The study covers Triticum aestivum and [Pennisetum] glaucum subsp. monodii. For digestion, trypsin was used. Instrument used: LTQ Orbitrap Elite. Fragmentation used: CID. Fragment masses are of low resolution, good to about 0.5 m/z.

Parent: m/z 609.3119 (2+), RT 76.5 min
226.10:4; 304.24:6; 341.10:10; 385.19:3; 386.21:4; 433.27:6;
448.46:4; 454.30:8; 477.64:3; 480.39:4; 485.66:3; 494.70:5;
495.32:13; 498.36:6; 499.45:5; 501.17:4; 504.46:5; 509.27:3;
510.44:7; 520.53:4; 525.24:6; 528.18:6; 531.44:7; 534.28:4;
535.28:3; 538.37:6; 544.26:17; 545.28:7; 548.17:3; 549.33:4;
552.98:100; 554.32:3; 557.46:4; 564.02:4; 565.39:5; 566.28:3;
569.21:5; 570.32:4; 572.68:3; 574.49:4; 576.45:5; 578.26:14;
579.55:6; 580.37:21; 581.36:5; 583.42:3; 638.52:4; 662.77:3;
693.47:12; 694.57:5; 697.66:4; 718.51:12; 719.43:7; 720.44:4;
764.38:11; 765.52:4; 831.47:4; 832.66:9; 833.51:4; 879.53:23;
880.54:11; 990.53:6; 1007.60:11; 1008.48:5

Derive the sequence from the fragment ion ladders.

Taking the precursor at m/z 609.3119 with its charge of 2+, we get a neutral mass of 1216.609 Da.

Take water plus a proton (19.018) as the start and read the y series from the C-terminus:
y2 304.24: +285.22 = a gap (could be E + R, or V + W, in either order)
y3 433.27: +129.03 = E
y4 580.37: +147.10 = F
y5 693.47: +113.10 = L/I
y6 764.38: +70.91 = A
y7 879.53: +115.15 = D
y8 1007.60: +128.07 = K/Q
MH+ minus the last y ion: 210.02 = a gap (could be L/I + P, in either order)

Here is the b series, read from the N-terminus and starting from a proton (1.007):
b 454.30: +453.29 = a gap of unknown composition
b 525.24: +70.94 = A
b 638.52: +113.28 = L/I

Combined: [210.02](K/Q)DALFE[285.22]. These steps give only the mass of each gap. L = Leu or Ile.

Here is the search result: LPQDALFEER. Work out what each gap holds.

LP weighs 210.137, for the gap of 210.02.
ER weighs 285.144, for the gap of 285.22.
Its calculated mass is 1216.609 Da, and the precursor gives 1216.609.

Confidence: almost certain, 99%
Labelled peaks:
* 552.98 = y9^2+
* 879.53 = y7
* 580.37 = y4
* 495.32 = y8-H2O^2+
* 693.47 = y5
* 880.54 = y7 isotope
* 1007.60 = y8
* 764.38 = y6
* 454.30 = b4
* 433.27 = y3
* 525.24 = b5
* 990.53 = y8-NH3
* 304.24 = y2
* 1008.48 = y8 isotope
* 581.36 = y4 isotope
* 694.57 = y5 isotope
* 638.52 = b6
* 765.52 = y6 isotope